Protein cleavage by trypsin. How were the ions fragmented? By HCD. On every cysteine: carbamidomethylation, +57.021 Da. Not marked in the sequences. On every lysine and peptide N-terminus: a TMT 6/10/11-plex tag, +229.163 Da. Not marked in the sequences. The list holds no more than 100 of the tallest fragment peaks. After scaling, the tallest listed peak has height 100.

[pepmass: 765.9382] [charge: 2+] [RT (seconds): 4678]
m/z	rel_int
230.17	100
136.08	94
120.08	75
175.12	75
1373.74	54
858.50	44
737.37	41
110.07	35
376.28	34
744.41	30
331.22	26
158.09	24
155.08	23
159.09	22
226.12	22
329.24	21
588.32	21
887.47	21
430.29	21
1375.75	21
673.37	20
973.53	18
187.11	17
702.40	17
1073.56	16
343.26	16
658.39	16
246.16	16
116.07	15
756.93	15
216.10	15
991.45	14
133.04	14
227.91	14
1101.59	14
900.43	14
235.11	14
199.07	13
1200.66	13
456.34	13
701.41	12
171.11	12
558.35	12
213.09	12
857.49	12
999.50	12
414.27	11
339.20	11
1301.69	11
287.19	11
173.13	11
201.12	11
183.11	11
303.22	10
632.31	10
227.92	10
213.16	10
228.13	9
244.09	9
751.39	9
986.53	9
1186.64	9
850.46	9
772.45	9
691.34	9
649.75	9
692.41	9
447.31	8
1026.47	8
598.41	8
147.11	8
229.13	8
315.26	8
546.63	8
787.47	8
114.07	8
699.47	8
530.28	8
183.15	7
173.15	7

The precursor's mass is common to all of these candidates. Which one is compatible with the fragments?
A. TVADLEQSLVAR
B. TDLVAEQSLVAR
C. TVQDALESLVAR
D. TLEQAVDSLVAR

It's C: TVQDALESLVAR. b and y ions with a match: 9 for A, 8 for B, 16 for C and 9 for D.

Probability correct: 0.99
Fragment ions:
175.12 → y1 +R
246.16 → y2 +A
787.47 → y7
858.50 → y8 +A
973.53 → y9 +D
1101.59 → y10 +Q
1200.66 → y11 +V
331.22 → b1 +T
430.29 → b2 +V
558.35 → b3 +Q
673.37 → b4 +D
744.41 → b5 +A
857.49 → b6 +L
986.53 → b7 +E
1073.56 → b8 +S
1186.64 → b9 +L
158.09 → y1-NH3
229.13 → y2-NH3
303.22 → a1
756.93 → precursor-H2O++
230.17 → whole tag